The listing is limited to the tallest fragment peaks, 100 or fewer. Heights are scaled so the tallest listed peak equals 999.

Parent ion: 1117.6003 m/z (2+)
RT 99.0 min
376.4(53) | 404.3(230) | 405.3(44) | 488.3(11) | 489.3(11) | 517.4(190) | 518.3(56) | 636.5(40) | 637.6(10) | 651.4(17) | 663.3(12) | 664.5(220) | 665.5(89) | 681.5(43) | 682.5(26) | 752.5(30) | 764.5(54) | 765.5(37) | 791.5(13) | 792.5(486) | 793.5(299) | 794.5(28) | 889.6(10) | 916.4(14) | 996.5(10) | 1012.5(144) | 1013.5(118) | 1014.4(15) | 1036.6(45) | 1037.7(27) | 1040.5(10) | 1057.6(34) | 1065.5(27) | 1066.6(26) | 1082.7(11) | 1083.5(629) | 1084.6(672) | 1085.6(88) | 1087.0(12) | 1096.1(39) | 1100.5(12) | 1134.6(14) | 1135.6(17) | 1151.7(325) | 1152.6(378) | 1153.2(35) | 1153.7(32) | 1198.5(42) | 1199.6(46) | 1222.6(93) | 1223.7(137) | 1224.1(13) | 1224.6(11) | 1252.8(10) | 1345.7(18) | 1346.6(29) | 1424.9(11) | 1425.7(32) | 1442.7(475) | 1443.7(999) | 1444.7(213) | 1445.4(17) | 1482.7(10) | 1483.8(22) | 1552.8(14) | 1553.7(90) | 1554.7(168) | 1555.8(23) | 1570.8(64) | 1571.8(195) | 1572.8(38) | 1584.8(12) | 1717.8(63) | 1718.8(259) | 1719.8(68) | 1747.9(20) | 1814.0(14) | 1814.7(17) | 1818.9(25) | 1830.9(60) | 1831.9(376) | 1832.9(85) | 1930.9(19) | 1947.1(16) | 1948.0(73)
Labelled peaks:
488.3: y4
752.5: y6
1012.5: y8
1083.5: y9
1198.5: y10
1442.7: y12
1570.8: y13
1717.8: y14
1830.9: y15
404.3: b1
517.4: b2
664.5: b3
792.5: b4
889.6: b5
1036.6: b6
1151.7: b7
1222.6: b8
1065.5: y9-H2O
1425.7: y12-NH3
1552.8: y13-H2O
1553.7: y13-NH3
1134.6: b7-NH3
376.4: a1
636.5: a3
764.5: a4
405.3: b1 13C
518.3: b2 13C
665.5: b3 13C
793.5: b4 13C
1013.5: y8 13C
1037.7: b6 13C
Proposed sequence: (tmtpro)-VLFQPFDAPYTYAEIR (confidence 90%)
Modified residues: a TMTpro tag on the N-terminus; Share of listed intensity explained: 47%; Bond coverage: 10 of 15; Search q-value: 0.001; Protein: Putative oxidoreductase (KY5_3731c, A0A291QAM4); Protein's organism: Streptomyces formicae

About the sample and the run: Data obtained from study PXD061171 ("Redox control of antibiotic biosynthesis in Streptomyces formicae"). Organism of origin: Streptomyces formicae. Sample details: material: whole-cell biomass; medium: SFM agar; time: 5 days growth. Digestion protease: trypsin. MS/MS on Orbitrap Eclipse, fragmentation by CID. Fragment masses are of low resolution, good to about 0.5 m/z.